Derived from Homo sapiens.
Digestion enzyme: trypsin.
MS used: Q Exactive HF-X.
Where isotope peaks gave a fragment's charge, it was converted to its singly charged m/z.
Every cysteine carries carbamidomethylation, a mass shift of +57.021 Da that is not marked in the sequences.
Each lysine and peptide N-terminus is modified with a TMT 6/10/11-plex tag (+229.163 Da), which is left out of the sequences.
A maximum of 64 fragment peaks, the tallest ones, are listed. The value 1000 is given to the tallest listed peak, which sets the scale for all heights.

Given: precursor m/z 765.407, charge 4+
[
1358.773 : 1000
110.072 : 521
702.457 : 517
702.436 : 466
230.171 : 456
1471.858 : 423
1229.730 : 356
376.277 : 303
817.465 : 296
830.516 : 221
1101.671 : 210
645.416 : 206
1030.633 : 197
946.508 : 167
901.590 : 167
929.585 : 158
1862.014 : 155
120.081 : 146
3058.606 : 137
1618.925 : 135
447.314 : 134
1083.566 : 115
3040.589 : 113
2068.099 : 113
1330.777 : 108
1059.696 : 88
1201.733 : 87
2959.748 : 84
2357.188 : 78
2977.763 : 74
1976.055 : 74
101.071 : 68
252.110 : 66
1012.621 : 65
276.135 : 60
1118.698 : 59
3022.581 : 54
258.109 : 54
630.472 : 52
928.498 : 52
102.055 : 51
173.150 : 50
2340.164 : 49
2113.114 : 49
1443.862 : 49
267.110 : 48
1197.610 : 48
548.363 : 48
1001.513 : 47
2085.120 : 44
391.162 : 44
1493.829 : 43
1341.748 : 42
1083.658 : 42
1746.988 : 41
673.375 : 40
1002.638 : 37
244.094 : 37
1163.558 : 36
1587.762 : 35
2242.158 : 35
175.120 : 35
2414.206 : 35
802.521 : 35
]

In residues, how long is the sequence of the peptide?
Residues: 21.

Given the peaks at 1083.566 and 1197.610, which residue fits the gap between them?
A difference of 114.044 is observed; it matches asparagine (N), residue mass 114.043.

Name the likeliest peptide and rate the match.
KDQVTAQEIFQDNHEDGPTAK 99%

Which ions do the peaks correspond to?
mz,ion
1358.773,b8+
110.072,immonium H
702.457,b2+
702.436,y5+
230.171,tag ion
1471.858,b9+
1229.730,b7+
376.277,y1+
817.465,y6+
830.516,b3+
1101.671,b6+
645.416,y4+
1030.633,b5+
946.508,y7+
901.590,a4+
929.585,b4+
1862.014,b12+
120.081,immonium F
3058.606,p+
1618.925,b10+
447.314,y2+
1083.566,y8+
1330.777,a8+
1201.733,a7+
2357.188,b16+
1976.055,b13+
101.071,immonium Q
252.110,internal NH
1012.621,b5-H2O+
276.135,internal FQ
258.109,internal QE
928.498,y7-H2O+
102.055,immonium E
2340.164,b16-NH3+
2113.114,b14+
1443.862,a9+
267.110,internal HE
1197.610,y9+
548.363,y3+
2085.120,a14+
391.162,internal FQD
1341.748,b8-NH3+
1083.658,b6-H2O+
1746.988,b11+
1002.638,a5+
244.094,internal DQ
1587.762,y12+
2242.158,b15+
2414.206,b17+
802.521,a3+

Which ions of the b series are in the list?
b2, b3, b4, b5, b6, b7, b8, b9, b10, b11, b12, b13, b14, b15, b16 and b17.

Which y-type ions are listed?
y1, y2, y3, y4, y5, y6, y7, y8, y9 and y12.